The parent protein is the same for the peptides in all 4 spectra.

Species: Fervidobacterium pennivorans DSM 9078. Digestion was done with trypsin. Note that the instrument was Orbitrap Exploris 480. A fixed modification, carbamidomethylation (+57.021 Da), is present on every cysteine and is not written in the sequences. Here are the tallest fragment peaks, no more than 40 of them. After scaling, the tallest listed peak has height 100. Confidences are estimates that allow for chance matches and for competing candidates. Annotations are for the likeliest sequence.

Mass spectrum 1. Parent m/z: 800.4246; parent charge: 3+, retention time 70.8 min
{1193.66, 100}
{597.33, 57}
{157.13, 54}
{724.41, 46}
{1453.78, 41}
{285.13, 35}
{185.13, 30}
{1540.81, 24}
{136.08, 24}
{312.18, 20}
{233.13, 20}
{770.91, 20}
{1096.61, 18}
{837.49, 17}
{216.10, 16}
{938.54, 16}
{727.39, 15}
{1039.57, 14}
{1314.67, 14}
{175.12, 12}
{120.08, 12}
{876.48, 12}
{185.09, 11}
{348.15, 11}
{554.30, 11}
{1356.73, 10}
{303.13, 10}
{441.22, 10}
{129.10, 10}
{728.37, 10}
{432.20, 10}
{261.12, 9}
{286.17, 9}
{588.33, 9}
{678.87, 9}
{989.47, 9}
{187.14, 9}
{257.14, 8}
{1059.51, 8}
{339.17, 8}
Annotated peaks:
175.12 y1
312.18 y2
441.22 y3
554.30 y4
724.41 y6
837.49 y7
938.54 y8
1096.61 y10
1193.66 y11
597.33 y11^2
1356.73 y12
678.87 y12^2
1453.78 y13
727.39 y13^2
1540.81 y14
770.91 y14^2
185.13 b2
286.17 b3
588.33 y11-18^2
157.13 a2
185.09 internal SP
216.10 internal TN
233.13 internal PY-28
261.12 internal PY
303.13 internal TNS
348.15 internal SPY
136.08 imm(Y)
Peptide call: AITNSSATISPYPGTTIGLIEHR
Match probability: 99%
Lower-ranked matches: none close

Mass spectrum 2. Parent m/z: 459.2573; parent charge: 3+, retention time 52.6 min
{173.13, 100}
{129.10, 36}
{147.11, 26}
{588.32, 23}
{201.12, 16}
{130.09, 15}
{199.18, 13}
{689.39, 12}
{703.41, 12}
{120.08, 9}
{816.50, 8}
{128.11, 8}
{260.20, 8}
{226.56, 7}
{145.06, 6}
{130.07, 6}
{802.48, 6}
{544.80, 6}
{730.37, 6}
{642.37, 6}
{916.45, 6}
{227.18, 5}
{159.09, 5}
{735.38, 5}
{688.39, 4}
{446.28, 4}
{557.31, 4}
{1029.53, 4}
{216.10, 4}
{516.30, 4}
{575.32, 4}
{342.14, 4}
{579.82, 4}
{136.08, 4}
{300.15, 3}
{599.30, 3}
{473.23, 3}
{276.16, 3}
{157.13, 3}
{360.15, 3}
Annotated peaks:
147.11 y1
260.20 y2
446.28 y3
575.32 y4
703.41 y5
816.50 y6
516.30 y8^2
544.80 y9^2
588.32 y10^2
201.12 b2
129.10 y1-18
130.09 y1-17
557.31 y4-18
579.82 y10-17^2
173.13 a2
145.06 internal SG
216.10 internal SQ
360.15 internal SGSQ
159.09 imm(W)
Peptide call: TVSGSQLKEWLK
Match probability: 99%
Lower-ranked matches: none close

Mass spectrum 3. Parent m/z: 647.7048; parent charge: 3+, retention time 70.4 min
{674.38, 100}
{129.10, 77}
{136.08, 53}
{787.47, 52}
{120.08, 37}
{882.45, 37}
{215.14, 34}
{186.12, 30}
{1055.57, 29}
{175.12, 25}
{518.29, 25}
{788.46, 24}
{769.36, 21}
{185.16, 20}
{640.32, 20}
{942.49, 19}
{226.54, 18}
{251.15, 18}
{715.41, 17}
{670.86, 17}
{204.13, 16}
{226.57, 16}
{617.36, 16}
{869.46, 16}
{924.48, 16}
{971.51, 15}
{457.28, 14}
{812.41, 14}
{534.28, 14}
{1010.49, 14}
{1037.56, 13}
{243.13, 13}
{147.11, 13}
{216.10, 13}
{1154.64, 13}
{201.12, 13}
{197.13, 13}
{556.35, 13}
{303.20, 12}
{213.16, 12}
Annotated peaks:
147.11 y1
204.13 y2
303.20 y3
518.29 y5
617.36 y6
674.38 y7
787.47 y8
243.13 b2
942.49 b9
1055.57 b10
1154.64 b11
129.10 y1-18
186.12 y2-18
924.48 b9-18
1037.56 b10-18
215.14 a2
216.10 internal GSA
Peptide call: ELENLKGSALVLGVTNVGK
Match probability: 99%
Lower-ranked matches: none close

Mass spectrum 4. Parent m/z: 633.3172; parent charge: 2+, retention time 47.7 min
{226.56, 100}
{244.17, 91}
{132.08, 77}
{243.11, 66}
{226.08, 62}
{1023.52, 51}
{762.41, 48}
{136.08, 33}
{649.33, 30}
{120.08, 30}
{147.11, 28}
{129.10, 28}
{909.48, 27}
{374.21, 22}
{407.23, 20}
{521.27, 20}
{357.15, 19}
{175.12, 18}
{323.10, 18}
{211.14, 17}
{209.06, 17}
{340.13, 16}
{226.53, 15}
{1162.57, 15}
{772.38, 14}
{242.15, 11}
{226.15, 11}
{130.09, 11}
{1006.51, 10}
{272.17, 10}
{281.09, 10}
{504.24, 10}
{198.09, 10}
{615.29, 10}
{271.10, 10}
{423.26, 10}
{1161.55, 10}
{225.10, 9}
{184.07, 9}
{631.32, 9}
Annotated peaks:
147.11 y1
244.17 y2
407.23 y3
521.27 y4
649.33 y5
762.41 y6
909.48 y7
1023.52 y8
243.11 b2
357.15 b3
129.10 y1-18
130.09 y1-17
226.15 y2-18
1006.51 y8-17
225.10 b2-18
226.08 b2-17
340.13 b3-17
242.15 internal LQ
120.08 imm(F)
136.08 imm(Y)
Peptide call: NQNFLQNYPK
Match probability: 99%
Lower-ranked matches: none close

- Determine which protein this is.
  Ribosome biogenesis GTPase YqeH (Ferpe_1604, H9UDS0).

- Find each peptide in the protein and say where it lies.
  TVSGSQLKEWLK (113-124), ELENLKGSALVLGVTNVGK (151-169), AITNSSATISPYPGTTIGLIEHR (175-197), NQNFLQNYPK (282-291).

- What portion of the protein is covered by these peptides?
  The covered part amounts to 64 of 370 residues (17%).